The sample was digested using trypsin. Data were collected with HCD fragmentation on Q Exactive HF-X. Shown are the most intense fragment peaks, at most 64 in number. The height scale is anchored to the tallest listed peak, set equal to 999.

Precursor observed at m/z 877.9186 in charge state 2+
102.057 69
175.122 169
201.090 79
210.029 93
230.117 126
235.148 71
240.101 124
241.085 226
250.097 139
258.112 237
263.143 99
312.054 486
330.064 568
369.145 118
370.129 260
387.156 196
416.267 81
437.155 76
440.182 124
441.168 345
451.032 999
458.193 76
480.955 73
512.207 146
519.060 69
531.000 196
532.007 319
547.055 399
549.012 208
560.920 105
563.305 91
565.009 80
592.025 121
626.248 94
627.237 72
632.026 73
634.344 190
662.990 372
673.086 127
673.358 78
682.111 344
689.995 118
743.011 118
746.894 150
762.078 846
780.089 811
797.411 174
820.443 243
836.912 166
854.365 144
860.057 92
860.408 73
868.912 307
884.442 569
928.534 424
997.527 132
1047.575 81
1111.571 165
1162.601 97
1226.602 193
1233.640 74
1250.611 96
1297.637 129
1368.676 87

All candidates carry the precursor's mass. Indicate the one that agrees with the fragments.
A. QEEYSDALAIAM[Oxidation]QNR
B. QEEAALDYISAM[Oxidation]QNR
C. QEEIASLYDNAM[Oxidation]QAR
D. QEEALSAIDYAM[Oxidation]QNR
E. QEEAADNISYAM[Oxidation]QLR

(E)
Ion matches (b and y): 4 for A, 7 for B, 4 for C, 6 for D and 14 for E.

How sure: 0.99
Identified fragments: 102.057: immonium E, 175.122: y1, 230.117: a2, 240.101: b2-H2O, 241.085: b2-NH3, 258.112: b2, 369.145: b3-H2O, 370.129: b3-NH3, 387.156: b3, 416.267: y3, 440.182: b4-H2O, 441.168: b4-NH3, 458.193: b4, 512.207: b5-NH3, 563.305: y4, 626.248: b6-H2O, 627.237: b6-NH3, 634.344: y5, 797.411: y6, 820.443: y7-CH4SO, 854.365: b8-NH3, 868.912: prec-H2O++, 884.442: y7, 997.527: y8, 1047.575: y9-CH4SO, 1111.571: y9, 1162.601: y10-CH4SO, 1226.602: y10, 1233.640: y11-CH4SO, 1297.637: y11, 1368.676: y12